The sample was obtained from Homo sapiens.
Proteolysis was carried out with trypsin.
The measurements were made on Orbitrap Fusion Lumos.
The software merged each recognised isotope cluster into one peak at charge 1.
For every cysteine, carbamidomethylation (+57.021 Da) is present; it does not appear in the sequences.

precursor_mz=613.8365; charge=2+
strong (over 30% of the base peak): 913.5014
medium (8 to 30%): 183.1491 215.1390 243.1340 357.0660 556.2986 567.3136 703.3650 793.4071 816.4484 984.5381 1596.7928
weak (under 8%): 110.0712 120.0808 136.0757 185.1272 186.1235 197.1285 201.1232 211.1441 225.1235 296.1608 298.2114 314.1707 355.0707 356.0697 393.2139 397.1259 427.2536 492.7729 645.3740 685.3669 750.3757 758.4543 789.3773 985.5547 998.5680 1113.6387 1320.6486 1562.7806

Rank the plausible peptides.
ELAPLFEELR[Label:13C(6)15N(4)] (confident)

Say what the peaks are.
120.08 [immonium F], 183.15 [internal PL-CO], 185.13 [y1], 211.14 [internal PL], 215.14 [a2], 225.12 [b2-H2O], 243.13 [b2], 296.16 [b3-H2O], 298.21 [y2], 314.17 [b3], 393.21 [b4-H2O], 427.25 [y3], 492.77 [y8^2], 556.30 [y4], 703.37 [y5], 816.45 [y6], 913.50 [y7], 984.54 [y8]